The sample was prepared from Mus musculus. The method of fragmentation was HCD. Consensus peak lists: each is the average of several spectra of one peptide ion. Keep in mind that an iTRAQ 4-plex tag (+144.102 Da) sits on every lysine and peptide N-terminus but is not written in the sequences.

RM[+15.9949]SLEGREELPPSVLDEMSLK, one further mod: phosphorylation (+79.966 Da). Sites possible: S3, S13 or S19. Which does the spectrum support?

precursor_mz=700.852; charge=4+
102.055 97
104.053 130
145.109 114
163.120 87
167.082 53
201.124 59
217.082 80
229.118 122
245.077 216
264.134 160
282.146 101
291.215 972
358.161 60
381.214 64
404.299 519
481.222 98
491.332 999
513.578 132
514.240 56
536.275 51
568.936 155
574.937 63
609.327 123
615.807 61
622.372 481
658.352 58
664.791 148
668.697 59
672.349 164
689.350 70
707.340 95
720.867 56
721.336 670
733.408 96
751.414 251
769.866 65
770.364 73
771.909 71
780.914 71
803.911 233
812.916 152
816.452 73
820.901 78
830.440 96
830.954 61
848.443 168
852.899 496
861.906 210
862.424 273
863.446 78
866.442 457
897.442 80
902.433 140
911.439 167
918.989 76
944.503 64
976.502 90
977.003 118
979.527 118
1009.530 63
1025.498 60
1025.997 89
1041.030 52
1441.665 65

S3 carries the modification: RM[+15.9949]S[+79.9663]LEGREELPPSVLDEMSLK. Compatible with b10(3+) at 481.222, b11(3+) at 513.578 and b9(2+) at 664.791: S3. Not compatible: S13. Localization to S3 is in line with y3 at 491.332, y4 at 622.372 and y6 at 866.442; localization to S19 is not.

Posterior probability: 99%
Interpreted peaks: y1 at 291.215 | y2 at 404.299 | y3 at 491.332 | y4 at 622.372 | y5 at 751.414 | y6 at 866.442 | y7 at 979.527 | b9(2+) at 664.791 | b10 at 1441.665 | b10(2+) at 721.336 | b10(3+) at 481.222 | b11(2+) at 769.866 | b11(3+) at 513.578 | b13(2+) at 861.906 | b13(3+) at 574.937 | b14(2+) at 911.439 | b16(2+) at 1025.498 | y5-18 at 733.408 | b9-98(2+) at 615.807 | b10-98(2+) at 672.349 | b11-98(2+) at 720.867 | b13-98(2+) at 812.916 | b13-18(2+) at 852.899 | b14-18(2+) at 902.433 | b15-98(2+) at 918.989 | b16-98(2+) at 976.502 | b17-98(2+) at 1041.030 | SL internal at 201.124 | DE-28 internal at 217.082 | LD internal at 229.118 | DE internal at 245.077 | PPS-18 internal at 264.134 | PPS internal at 282.146 | LDE internal at 358.161 | PPSV internal at 381.214 | PPSVLD internal at 609.327 | imm. E at 102.055 | imm. M at 104.053 | whole tag at 145.109 | b11(2+) 13C at 770.364 | b16-98(2+) 13C at 977.003 | b16(2+) 13C at 1025.997